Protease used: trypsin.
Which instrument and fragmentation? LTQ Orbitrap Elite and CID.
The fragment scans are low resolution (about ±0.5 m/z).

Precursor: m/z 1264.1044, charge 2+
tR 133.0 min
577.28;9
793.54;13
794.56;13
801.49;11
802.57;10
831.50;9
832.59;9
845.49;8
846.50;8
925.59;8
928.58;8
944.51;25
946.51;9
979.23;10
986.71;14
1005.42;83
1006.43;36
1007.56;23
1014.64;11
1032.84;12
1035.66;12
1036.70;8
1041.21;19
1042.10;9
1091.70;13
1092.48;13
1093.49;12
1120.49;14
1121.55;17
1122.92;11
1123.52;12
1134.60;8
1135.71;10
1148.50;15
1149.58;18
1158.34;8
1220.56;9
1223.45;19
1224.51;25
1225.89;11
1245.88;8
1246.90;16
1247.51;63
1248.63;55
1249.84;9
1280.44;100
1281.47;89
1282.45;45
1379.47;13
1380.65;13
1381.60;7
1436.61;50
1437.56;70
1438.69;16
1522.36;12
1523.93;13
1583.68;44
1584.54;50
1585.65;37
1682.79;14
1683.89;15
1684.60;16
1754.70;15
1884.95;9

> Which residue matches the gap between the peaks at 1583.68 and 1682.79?
That is a gap of 99.11, so it matches valine (V) (residue mass 99.07).

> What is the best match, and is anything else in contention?
- VIAYPTEAVFGVGCDPDSETAVMR - 99%

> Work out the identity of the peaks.
ion	m/z
y5	577.28
y9	1005.42
y10	1120.49
y11	1223.45
y12	1280.44
y13	1379.47
y14	1436.61
y15	1583.68
y16	1682.79
y20^2+	1041.21
y21^2+	1122.92
y22^2+	1158.34
b8	845.49
b9	944.51
b11	1148.50
b12	1247.51
y9 13C	1006.43
b12 13C	1248.63
y12 13C	1281.47
y13 13C	1380.65
y15 13C	1584.54
y16 13C	1683.89

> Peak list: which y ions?
y5, y9, y10, y11, y12, y13, y14, y15, y16, y20, y21 and y22.

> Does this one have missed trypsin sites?
None were missed.

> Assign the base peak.
That peak, m/z 1280.44, is y12: the last 12 residues (GCDPDSETAVMR), charge 1+.